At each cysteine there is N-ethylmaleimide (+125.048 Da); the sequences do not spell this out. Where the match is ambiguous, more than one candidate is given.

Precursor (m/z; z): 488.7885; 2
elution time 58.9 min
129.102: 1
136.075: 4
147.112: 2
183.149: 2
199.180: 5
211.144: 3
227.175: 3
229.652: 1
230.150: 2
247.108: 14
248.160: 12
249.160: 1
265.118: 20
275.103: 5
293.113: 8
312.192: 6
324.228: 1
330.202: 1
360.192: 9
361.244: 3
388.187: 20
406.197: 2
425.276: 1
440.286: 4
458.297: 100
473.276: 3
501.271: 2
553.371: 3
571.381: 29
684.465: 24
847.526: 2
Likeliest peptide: EYIIPLTK, probability 0.99
Mods: none | Formula: C47H77N9O13 | Error: -1.7 ppm | Backbone bonds with an ion: 7 of 7 | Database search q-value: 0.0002 | Order taken from the database: none
Annotated peaks: y1 (147.112); y2 (248.160); y3 (361.244); y4 (458.297); y4²⁺ (229.652); y5 (571.381); y6 (684.465); y7 (847.526); b2 (293.113); b3 (406.197); y1-H2O (129.102); y2-H2O (230.150); y4-H2O (440.286); y5-H2O (553.371); b2-H2O (275.103); b3-H2O (388.187); b4-H2O (501.271); a2 (265.118); internal IP-CO (183.149); internal II-CO (199.180); internal IP (211.144); internal II (227.175); internal PLT (312.192); internal IIP (324.228); internal IPLT (425.276); imm(Y) (136.075)

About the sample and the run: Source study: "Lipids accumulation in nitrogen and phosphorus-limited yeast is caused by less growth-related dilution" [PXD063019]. The study's record names Yarrowia lipolytica and Rhodotorula toruloides. Sample details: strain: IFO0880; material: cells; method: label-free data-dependent acquisition, Orbitrap Fusion Lumos. Protease: trypsin. Fragmentation method: HCD.